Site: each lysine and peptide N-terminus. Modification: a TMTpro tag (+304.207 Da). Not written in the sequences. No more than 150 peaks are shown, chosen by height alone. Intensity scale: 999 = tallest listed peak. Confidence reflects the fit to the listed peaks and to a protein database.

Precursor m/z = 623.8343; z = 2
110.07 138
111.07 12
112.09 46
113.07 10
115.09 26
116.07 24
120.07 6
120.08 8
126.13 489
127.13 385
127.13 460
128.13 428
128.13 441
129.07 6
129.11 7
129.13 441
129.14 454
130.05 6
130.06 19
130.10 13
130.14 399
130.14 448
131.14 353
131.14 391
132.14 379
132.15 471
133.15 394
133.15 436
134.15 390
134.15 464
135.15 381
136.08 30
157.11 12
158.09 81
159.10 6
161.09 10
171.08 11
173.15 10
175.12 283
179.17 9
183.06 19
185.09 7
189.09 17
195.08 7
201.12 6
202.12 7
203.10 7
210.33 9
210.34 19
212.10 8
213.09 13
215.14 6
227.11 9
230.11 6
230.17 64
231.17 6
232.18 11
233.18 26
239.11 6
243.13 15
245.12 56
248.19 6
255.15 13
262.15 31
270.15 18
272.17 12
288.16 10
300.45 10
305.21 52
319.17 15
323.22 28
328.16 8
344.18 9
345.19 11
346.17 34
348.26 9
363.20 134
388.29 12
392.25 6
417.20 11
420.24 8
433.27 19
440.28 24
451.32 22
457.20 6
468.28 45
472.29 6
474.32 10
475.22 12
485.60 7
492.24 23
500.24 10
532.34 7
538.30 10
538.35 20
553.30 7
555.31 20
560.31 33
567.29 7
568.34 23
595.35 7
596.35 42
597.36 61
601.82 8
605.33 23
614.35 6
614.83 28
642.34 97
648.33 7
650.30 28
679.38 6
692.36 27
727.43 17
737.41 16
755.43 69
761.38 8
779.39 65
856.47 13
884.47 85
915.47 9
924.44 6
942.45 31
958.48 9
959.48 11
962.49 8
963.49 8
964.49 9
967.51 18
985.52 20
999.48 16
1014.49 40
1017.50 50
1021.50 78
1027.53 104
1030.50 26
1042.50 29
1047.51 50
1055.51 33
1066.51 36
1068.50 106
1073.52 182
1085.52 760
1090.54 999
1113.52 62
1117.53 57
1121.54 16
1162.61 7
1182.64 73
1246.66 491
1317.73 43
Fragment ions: [(175.12, "y1 +R"), (262.15, "y2 +S"), (363.20, "y3 +T"), (492.24, "y4 +E"), (605.33, "y5 +L"), (692.36, "y6 +S"), (779.39, "y7 +S"), (468.28, "b1 +Y"), (555.31, "b2 +S"), (642.34, "b3 +S"), (755.43, "b4 +L"), (884.47, "b5 +E"), (985.52, "b6 +T"), (157.11, "y1-H2O"), (158.09, "y1-NH3"), (245.12, "y2-NH3"), (345.19, "y3-H2O"), (346.17, "y3-NH3"), (475.22, "y4-NH3"), (761.38, "y7-H2O"), (737.41, "b4-H2O"), (967.51, "b6-H2O"), (440.28, "a1"), (614.35, "a3"), (727.43, "a4"), (856.47, "a5"), (614.83, "prec-H2O^2"), (1246.66, "prec"), (270.15, "int(SSL-H2O)"), (288.16, "int(SSL)"), (344.18, "int(LET)"), (417.20, "int(SSLE)"), (112.09, "Imm-R-NH3"), (129.11, "Imm-R"), (136.08, "Imm-Y"), (305.21, "tag ion"), (126.13, "reporter"), (127.13, "reporter"), (127.13, "reporter"), (128.13, "reporter"), (128.13, "reporter"), (129.13, "reporter"), (129.14, "reporter"), (130.14, "reporter"), (130.14, "reporter"), (131.14, "reporter"), (131.14, "reporter"), (132.14, "reporter"), (132.15, "reporter"), (133.15, "reporter"), (133.15, "reporter"), (134.15, "reporter"), (134.15, "reporter"), (135.15, "reporter"), (159.10, "y1-NH3 iso1")]
Shortlist:
* YSSLETSR: almost certain, 99%
Chemical formula: C47[13C]7H88N12[15N]2O19; Monoisotopic mass: 1245.6526 Da; Backbone bonds with an ion: 7 of 7; Species: Homo sapiens

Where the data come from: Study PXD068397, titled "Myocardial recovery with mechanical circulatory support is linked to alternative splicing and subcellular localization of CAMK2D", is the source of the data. The material is from Homo sapiens. Digestion protease: trypsin. Instrument | Q Exactive HF-X. Processing: isotope clusters collapsed and converted to charge 1; other peaks left as measured.